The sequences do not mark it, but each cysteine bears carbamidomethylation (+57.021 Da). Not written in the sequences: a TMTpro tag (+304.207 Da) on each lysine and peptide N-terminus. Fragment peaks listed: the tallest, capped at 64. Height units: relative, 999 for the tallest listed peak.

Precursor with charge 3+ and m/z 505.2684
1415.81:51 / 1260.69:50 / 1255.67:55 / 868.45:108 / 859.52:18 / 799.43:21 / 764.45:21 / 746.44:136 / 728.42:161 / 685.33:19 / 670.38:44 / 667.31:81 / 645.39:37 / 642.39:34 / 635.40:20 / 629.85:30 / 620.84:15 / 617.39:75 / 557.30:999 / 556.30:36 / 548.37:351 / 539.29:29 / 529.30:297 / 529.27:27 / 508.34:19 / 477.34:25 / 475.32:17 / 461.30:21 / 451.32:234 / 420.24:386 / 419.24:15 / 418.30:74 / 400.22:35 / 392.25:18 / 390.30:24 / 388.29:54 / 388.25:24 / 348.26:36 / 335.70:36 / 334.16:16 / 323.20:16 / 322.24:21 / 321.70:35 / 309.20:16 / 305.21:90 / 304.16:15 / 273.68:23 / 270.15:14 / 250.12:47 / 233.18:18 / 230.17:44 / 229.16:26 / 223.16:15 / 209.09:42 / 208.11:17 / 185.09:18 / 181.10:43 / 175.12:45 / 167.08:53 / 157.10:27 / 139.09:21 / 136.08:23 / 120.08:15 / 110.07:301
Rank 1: DHIES(ph)PK, probability 0.99
Modifications: phosphorylation on S5
Share of listed intensity explained: 68%
Bonds covered: 6 of 6
Protein: Calmodulin-regulated spectrin-associated protein 2 (Camsap2, D4AEC2)
Organism: Rattus norvegicus
Assigned peaks:
1415.81:51 = unassigned / 1260.69:50 = unassigned / 1255.67:55 = unassigned / 868.45:108 = b_5-H3PO4 / 859.52:18 = y_5-H3PO4 / 799.43:21 = b_4 / 764.45:21 = unassigned / 746.44:136 = y_4-H3PO4 / 728.42:161 = unassigned / 685.33:19 = unassigned / 670.38:44 = b_3 / 667.31:81 = unassigned / 645.39:37 = unassigned / 642.39:34 = a_3 / 635.40:20 = unassigned / 629.85:30 = unassigned / 620.84:15 = unassigned / 617.39:75 = y_3-H3PO4 / 557.30:999 = b_2 / 556.30:36 = unassigned / 548.37:351 = y_2 / 539.29:29 = b_2-H2O / 529.30:297 = a_2 / 529.27:27 = unassigned / 508.34:19 = unassigned / 477.34:25 = unassigned / 475.32:17 = unassigned / 461.30:21 = unassigned / 451.32:234 = y_1 / 420.24:386 = b_1 / 419.24:15 = unassigned / 418.30:74 = unassigned / 400.22:35 = b_4++ / 392.25:18 = a_1 / 390.30:24 = unassigned / 388.29:54 = unassigned / 388.25:24 = unassigned / 348.26:36 = unassigned / 335.70:36 = b_3++ / 334.16:16 = unassigned / 323.20:16 = unassigned / 322.24:21 = unassigned / 321.70:35 = unassigned / 309.20:16 = y_3-H3PO4++ / 305.21:90 = intact tag / 304.16:15 = unassigned / 273.68:23 = unassigned / 270.15:14 = b_2-H2O++ / 250.12:47 = unassigned / 233.18:18 = unassigned / 230.17:44 = unassigned / 229.16:26 = unassigned / 223.16:15 = unassigned / 209.09:42 = unassigned / 208.11:17 = unassigned / 185.09:18 = unassigned / 181.10:43 = unassigned / 175.12:45 = unassigned / 167.08:53 = unassigned / 157.10:27 = unassigned / 139.09:21 = unassigned / 136.08:23 = unassigned / 120.08:15 = unassigned / 110.07:301 = imm(H)

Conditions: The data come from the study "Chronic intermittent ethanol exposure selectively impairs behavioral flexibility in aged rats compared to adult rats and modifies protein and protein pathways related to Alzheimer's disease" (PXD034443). The sample comes from Rattus norvegicus. Sample details: material: hippocampus; time: aged (70 weeks old at start); extract: phosphopeptide enrichment; tmt mix: ethanol gavage and water gavage rats; fraction: 4. The protease here was trypsin. Spectra were acquired on Q Exactive HF.